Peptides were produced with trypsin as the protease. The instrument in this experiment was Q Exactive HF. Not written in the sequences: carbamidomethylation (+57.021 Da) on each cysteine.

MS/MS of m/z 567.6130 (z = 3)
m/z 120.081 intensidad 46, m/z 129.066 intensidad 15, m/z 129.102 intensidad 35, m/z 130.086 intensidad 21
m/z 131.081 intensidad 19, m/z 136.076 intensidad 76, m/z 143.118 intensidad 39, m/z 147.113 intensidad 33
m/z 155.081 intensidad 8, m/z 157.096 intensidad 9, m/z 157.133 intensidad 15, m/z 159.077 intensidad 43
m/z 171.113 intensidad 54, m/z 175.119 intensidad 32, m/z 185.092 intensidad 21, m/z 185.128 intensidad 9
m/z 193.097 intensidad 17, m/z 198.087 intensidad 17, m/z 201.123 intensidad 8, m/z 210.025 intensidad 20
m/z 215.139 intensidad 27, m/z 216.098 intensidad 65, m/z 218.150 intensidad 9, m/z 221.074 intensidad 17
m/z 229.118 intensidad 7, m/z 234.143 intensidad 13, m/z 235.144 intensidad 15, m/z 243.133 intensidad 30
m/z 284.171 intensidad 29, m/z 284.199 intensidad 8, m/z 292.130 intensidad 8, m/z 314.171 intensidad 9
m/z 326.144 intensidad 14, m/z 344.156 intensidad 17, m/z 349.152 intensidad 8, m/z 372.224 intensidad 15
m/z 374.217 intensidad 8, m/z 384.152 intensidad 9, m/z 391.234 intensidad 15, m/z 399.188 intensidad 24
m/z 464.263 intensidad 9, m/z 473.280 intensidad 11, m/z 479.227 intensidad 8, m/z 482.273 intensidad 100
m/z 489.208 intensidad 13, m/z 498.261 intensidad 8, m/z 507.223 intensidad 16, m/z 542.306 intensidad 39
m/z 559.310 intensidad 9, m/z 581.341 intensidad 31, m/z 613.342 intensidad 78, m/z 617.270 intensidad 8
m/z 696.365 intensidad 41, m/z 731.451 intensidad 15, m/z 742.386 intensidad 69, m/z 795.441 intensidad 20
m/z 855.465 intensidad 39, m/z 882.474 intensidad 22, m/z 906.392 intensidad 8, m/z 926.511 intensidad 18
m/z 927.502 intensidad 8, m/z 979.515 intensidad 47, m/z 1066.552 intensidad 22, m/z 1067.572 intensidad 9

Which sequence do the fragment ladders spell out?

The uncharged mass of the precursor at m/z 567.6130 (3+) is 1699.817 Da.

The y ladder begins at 19.018 (water plus a proton) and is read from the C-terminus:
y1 147.113: +128.095 = K
y2 284.171: +137.058 = H
y4 482.273: +198.102 = a gap that may be P + T (this step gives no order)
y5 581.341: +99.068 = V
y6 696.365: +115.024 = D
y7 795.441: +99.076 = V
y8 882.474: +87.033 = S
y9 979.515: +97.041 = P
y10 1066.552: +87.037 = S
From the last y ion to the whole peptide (MH+): 634.27 = a gap of unknown composition

b ions read from the N-terminal end; the starting point is a proton (1.007):
b2 159.077: +158.070 = a gap that may be A + S, or G + T (this step gives no order)
b3 216.098: +57.021 = G
b? 344.156: +128.058 = a gap that may be Q, or A + G (this step gives no order)
b? 507.223: +163.067 = Y
b? 906.392: +399.169 = a gap of unknown composition

Across the two ladders, b 507.223 to the complement of y 1066.552: 128.06 = Q

Partial sequence: [gap 158.070]G[gap 128.058]YQSPSVDV[gap 198.102]HK.

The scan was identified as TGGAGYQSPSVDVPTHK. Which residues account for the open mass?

TG accounts for the 158.070 gap (calc. 158.069).
AG accounts for the 128.058 gap (calc. 128.059).
PT accounts for the 198.102 gap (calc. 198.100).
Whole peptide: calculated 1699.817 Da, measured 1699.817.

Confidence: 99%
Fragment annotation: 147.113 y1; 284.171 y2; 482.273 y4; 581.341 y5; 696.365 y6; 795.441 y7; 882.474 y8; 979.515 y9; 1066.552 y10; 159.077 b2; 216.098 b3; 344.156 b5; 507.223 b6; 906.392 b10; 129.102 y1-H2O; 130.086 y1-NH3; 464.263 y4-H2O; 198.087 b3-H2O; 326.144 b5-H2O; 489.208 b6-H2O; 617.270 b7-H2O; 131.081 a2; 479.227 a6; 129.066 GA internal; 157.096 SP-CO internal; 185.092 SP internal; 292.130 YQ internal; 314.171 VDV internal; 349.152 GYQ internal; 399.188 PSVD internal; 136.076 imm(Y)